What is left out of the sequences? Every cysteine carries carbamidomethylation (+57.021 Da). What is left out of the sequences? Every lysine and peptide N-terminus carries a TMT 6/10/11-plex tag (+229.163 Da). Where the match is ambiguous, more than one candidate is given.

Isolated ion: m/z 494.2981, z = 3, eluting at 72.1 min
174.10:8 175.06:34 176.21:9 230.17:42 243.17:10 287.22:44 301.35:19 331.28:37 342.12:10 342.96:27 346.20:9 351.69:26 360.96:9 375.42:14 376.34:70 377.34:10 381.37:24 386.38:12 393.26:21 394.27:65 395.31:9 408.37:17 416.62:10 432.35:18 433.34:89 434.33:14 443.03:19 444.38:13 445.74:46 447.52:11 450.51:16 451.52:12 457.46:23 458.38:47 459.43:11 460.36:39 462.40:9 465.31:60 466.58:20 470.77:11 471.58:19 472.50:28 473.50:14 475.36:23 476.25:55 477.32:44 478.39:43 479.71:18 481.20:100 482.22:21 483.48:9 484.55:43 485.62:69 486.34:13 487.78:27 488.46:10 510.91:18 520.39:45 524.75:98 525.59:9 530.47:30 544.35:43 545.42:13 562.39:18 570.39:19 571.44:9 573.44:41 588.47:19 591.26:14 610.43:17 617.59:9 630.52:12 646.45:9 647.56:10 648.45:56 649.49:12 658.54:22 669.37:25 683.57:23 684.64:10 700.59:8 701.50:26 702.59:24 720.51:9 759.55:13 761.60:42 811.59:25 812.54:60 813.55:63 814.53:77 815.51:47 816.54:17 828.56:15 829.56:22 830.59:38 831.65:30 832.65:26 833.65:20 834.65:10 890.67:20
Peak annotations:
481.20 → b_7++
524.75 → b_8++
433.34 → y_2
376.34 → y_1
648.45 → b_4
445.74 → b_6++
520.39 → y_3
544.35 → b_9-H2O++
761.60 → b_5
381.37 → b_5++
890.67 → b_6
301.35 → b_1
434.33 → y_2 isotope
649.49 → b_4 isotope
377.34 → y_1 isotope
720.51 → y_5
360.96 → y_5++
Potential peptides: {"AYAIIEASGK": "99%"}
Chemical formula: C62[13C]8H115N13[15N]2O19
Calculated mass: 1479.8703 Da
Precursor mass error: +1.5 ppm
Cleavages seen: 7 of 9
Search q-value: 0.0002
Taxon: Synechococcus elongatus
Precursor neutral mass: 1479.872 Da
Order not shown by the fragments: Y2-I4

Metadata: The sample was taken from Synechococcus elongatus PCC 7942 = FACHB-805. Experimental condition: strain: PCC 7942; time: dusk; extract: insoluble pellet fraction. Enzymatic digestion was performed using trypsin. Setup: Orbitrap Fusion Lumos, CID. Fragments were measured at unit resolution, so match them within 0.5 m/z.